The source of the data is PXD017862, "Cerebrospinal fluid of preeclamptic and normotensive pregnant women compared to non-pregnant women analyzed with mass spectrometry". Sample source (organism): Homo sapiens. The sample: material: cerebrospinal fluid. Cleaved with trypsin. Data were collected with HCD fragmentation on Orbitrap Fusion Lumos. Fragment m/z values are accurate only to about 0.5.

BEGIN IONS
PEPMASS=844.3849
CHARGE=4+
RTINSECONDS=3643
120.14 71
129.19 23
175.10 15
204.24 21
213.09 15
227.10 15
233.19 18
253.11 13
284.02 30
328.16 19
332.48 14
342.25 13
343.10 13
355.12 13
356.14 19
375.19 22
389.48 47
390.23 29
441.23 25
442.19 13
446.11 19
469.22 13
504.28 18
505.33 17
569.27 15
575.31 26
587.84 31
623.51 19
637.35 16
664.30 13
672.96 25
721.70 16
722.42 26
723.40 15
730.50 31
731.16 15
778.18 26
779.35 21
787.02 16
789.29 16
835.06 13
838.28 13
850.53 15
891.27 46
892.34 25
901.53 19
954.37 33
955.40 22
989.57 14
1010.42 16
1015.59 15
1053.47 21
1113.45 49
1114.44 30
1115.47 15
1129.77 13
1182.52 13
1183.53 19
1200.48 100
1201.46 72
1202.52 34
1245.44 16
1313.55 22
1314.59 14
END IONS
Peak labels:
204.24  y2 +GK
789.29  y6
1245.44  y10
623.51  y10²⁺
253.11  b2 +DH
664.30  b5 +NC(cam)H
332.48  b5²⁺
778.18  b6 +N
389.48  b6²⁺
891.27  b7 +L
446.11  b7²⁺
587.84  b10²⁺ +PEG
637.35  b11²⁺ +V
672.96  b12²⁺ or y11²⁺
730.50  b13²⁺ or y12²⁺
787.02  b14²⁺ or y13²⁺
901.53  y15²⁺ or b16²⁺
1015.59  y17²⁺ or b18²⁺
120.14  immonium F
892.34  b7 isotope
Rank 1: DHNC(cam)HNLPEGVADLTQIDVNVQDHFWDGK with an M+1 precursor, 55%; else DHNC(cam)HNLPEGVADLTQ(deam)IDVNVQDHFWDGK, 20%
Observed mass: 3373.510 Da (M+1 peak)